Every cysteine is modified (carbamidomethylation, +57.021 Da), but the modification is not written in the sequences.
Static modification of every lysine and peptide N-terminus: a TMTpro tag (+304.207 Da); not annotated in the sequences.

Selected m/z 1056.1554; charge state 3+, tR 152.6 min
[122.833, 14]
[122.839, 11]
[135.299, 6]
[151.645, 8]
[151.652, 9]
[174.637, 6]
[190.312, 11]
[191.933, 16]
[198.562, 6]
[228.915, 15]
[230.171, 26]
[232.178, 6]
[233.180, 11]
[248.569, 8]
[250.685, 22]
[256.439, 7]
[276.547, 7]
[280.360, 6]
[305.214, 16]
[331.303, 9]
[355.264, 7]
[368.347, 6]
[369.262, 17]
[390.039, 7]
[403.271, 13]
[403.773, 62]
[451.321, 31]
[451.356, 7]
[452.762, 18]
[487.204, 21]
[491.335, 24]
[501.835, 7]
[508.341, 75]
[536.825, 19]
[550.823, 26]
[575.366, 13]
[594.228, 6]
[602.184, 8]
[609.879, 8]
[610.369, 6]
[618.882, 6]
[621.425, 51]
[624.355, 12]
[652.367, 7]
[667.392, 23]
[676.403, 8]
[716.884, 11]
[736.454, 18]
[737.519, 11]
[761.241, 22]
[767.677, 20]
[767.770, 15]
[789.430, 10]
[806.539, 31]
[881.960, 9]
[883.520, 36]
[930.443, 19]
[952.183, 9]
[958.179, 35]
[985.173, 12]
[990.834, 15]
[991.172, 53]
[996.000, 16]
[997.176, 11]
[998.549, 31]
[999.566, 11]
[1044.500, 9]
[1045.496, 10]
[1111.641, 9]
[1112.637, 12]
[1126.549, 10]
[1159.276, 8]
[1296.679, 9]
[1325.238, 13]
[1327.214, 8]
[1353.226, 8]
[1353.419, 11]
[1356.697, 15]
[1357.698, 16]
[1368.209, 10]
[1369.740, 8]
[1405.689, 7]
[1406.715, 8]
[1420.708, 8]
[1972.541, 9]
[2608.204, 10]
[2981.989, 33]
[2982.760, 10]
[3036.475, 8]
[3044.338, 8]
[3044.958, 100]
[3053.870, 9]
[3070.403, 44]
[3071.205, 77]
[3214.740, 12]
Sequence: KS(ph)PVFS(ph)DEDS(ph)DLDFDIGK 0.99
Formula: C112[13C]21H210N23[15N]6O52P3
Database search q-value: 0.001
Protein's organism: Mus musculus
Order not shown by the fragments: P3-V4, S6-D11
Peaks accounted for: [(508.341, "y2"), (403.773, "b2-H3PO4^2"), (621.425, "y3"), (883.520, "y5"), (806.539, "b2-H3PO4"), (451.321, "y1"), (998.549, "y6"), (550.823, "b4^2"), (736.454, "y4"), (452.762, "b2^2"), (369.262, "b1^2"), (305.214, "tag ion"), (575.366, "b5-H3PO4^2"), (1112.637, "y7 M+1"), (624.355, "b5^2"), (737.519, "b1"), (1111.641, "y7"), (501.835, "b4-H3PO4^2")]

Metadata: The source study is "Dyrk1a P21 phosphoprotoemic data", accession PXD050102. Derived from Mus musculus. Experimental condition: material: whole brain; time: postnatal day 21; extract: phosphopeptide immunoaffinity enrichment. Cleaved with trypsin. Measured on Orbitrap Fusion (HCD).